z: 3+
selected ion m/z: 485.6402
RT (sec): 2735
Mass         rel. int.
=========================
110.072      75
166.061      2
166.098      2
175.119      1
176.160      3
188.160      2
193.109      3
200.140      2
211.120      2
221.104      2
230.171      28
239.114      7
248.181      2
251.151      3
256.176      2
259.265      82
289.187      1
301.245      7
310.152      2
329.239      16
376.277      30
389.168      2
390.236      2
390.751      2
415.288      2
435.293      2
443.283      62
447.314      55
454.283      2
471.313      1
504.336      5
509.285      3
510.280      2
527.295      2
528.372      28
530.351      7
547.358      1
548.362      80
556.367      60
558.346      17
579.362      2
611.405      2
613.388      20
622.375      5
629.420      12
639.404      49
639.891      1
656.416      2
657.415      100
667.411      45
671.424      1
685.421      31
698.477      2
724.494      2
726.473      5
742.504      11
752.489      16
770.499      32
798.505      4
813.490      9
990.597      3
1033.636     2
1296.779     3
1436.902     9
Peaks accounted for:
- y1, 376.277
- y2, 447.314
- y3, 548.362
- y4, 685.421
- y5, 798.505
- b1, 329.239
- b2, 443.283
- b3, 556.367
- b4, 657.415
- b5, 770.499
- b6++, 454.283
- y3-H2O, 530.351
- y4-H2O, 667.411
- y5-H2O++, 390.751
- b4-H2O, 639.404
- b5-H2O, 752.489
- b7-H2O, 990.597
- a1, 301.245
- a2, 415.288
- a3, 528.372
- a4, 629.420
- a5, 742.504
- internal HT-CO, 211.120
- internal HT-H2O, 221.104
- internal HT, 239.114
- internal IH, 251.151
- internal HTA, 310.152
- imm(H), 110.072
- whole tag, 230.171
Shortlist:
1. (tmt)-VNITIHTAK(tmt)	99%
PTMs: a TMT 6/10/11-plex tag on the N-terminus and a TMT 6/10/11-plex tag on K9
Calculated mass: 1453.9022 Da
Explained intensity: 79%
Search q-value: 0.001
Taxon: Bacillus subtilis
Stretches of unproven order: none

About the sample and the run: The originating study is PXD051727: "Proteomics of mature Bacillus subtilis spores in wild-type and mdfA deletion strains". Origin (species): Bacillus subtilis PY79. Sample details: strain: PY79; material: mature spores; extract: high pH reversed-phase peptide fraction; fraction: 7. Cleavage enzyme: trypsin. The instrument used was Orbitrap Fusion.